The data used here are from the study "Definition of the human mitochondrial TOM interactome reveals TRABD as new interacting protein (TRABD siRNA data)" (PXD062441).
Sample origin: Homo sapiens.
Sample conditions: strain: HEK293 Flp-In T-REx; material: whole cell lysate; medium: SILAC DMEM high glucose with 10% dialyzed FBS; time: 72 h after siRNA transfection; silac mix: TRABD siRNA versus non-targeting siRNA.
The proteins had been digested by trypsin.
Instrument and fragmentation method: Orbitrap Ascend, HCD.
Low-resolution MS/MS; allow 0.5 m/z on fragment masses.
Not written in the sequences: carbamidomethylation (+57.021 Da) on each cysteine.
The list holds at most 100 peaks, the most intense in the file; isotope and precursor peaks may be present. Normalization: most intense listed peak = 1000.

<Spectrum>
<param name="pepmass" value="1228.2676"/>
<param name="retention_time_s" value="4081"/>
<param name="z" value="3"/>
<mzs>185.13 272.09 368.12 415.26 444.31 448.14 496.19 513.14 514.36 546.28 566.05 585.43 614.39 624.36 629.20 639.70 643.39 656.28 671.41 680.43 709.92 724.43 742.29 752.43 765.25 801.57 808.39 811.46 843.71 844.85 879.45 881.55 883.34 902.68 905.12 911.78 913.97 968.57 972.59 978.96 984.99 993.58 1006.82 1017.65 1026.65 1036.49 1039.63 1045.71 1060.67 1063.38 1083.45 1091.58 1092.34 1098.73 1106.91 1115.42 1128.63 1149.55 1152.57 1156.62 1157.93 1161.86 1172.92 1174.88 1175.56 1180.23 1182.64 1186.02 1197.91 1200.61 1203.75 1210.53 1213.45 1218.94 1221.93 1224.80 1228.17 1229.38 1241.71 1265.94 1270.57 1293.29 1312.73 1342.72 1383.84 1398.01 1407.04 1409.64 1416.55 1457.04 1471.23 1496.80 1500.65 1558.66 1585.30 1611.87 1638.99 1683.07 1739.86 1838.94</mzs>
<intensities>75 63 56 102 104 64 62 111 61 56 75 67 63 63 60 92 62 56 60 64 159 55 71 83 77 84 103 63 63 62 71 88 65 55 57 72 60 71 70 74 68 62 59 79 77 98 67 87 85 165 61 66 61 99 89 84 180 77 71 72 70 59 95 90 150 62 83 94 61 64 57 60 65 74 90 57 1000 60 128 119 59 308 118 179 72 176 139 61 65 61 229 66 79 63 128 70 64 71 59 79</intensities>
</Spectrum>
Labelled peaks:
752.43: y7+
881.55: y8+ +E
968.57: y9+ +S
1128.63: y10+ +C
1241.71: y11+ +L
1312.73: y12+ +A
1383.84: y13+ +A
1496.80: y14+ +L
1611.87: y15+ +D
1683.07: y16+ +A
1739.86: y17+ +G
1838.94: y18+ +V
1200.61: y23++
1293.29: y25++ +AN
1342.72: y26++ +V
1407.04: y27++ +Q
1471.23: y28++ +E
1585.30: y30++ +DL
415.26: b4+
629.20: b6+ +VD
742.29: b7+ +L
1098.73: b10+ +EQV
972.59: b18++
1036.49: b20++ +GA
1186.02: b23++ +DLA
1221.93: b24++ +A
1152.57: b11-NH3+
913.97: b17-H2O++
Top hit: LADDVDLEQVANETHGHVGADLAALCSEAALQAIR(+10)
Match probability: 99%
Competing matches: none close
Molecular formula: C148[13C]6H250N42[15N]4O56S
Error: -3.3 ppm
Share of listed intensity explained: 32%
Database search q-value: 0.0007
Measured neutral mass: 3681.781 Da
Order not shown by the fragments: L1-D4, A11-N12, E13-H17, A29-R35